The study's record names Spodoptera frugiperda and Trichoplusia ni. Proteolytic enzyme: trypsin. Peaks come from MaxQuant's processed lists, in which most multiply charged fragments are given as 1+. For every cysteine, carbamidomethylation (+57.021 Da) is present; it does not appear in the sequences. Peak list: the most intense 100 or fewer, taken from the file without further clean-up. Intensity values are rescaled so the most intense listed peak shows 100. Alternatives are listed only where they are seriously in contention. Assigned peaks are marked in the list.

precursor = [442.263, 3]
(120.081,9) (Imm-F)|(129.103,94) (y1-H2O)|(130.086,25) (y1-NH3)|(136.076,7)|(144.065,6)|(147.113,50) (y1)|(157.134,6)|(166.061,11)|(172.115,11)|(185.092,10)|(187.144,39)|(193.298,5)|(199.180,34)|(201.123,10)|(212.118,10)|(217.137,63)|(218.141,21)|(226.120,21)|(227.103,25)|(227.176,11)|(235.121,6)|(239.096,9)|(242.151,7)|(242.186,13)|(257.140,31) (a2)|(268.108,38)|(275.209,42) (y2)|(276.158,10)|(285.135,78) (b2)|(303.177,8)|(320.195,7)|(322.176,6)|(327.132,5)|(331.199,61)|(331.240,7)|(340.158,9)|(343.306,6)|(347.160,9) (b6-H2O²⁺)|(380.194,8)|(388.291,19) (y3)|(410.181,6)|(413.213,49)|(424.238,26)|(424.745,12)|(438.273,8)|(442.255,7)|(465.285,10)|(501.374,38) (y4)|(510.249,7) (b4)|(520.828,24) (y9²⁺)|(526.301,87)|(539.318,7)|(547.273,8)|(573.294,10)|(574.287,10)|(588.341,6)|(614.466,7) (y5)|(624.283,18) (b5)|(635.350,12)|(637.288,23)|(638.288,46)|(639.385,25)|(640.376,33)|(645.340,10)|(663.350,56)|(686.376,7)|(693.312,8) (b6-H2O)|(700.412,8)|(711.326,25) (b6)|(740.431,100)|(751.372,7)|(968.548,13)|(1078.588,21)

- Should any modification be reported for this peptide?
  No modification to report.

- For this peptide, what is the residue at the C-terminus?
  K (lysine).

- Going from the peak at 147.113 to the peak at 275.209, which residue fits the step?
  Taking the difference yields 128.096, in agreement with lysine (K), residue mass 128.095.

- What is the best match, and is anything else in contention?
  FHPQNSLILKK (near certain, 99%)

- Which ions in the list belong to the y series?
  y1, y2, y3, y4, y5 and y9.

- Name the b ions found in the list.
  b2, b4, b5 and b6.

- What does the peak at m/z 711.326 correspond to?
  m/z 711.326 corresponds to b6, i.e. the first 6 residues (FHPQNS), charge 1+.

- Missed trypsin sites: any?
  1 in total, after K10.